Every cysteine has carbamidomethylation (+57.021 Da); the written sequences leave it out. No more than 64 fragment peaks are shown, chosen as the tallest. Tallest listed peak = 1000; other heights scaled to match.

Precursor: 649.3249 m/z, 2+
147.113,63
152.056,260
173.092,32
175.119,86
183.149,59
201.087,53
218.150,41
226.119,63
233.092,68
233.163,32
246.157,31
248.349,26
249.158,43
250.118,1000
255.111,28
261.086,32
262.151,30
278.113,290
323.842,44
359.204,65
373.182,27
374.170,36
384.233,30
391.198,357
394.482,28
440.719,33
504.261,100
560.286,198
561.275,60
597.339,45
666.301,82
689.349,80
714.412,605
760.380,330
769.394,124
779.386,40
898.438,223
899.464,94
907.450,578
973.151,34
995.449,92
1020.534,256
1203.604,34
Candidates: {"NYLFAENVEAK": "confident"}
PTMs: none; Theoretical neutral mass: 1296.6350 Da; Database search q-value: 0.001; Protein match: NADH dehydrogenase [ubiquinone] 1 alpha subcomplex subunit 6 (nuo-3, O18236); Position in protein: 108-118; Measured neutral mass: 1296.635 Da
Fragment matches: {"y1": 147.113, "int AE-CO": 173.092, "int AE": 201.087, "y2": 218.150, "a2": 250.118, "b2-NH3": 261.086, "b2": 278.113, "b3-H2O": 373.182, "b3-NH3": 374.170, "b3": 391.198, "y6": 689.349, "y7": 760.380, "y8": 907.450, "y9": 1020.534}

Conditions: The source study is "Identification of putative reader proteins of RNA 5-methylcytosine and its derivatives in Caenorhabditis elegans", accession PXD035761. The sample was taken from Caenorhabditis elegans. The sample: material: whole worm lysate, RNA bait pulldown; time: gravid adult; medium: NGM plates with E. coli HB101. Cleaved with trypsin. The instrument used was Q Exactive. Processing: isotope clusters collapsed and converted to charge 1; other peaks left as measured.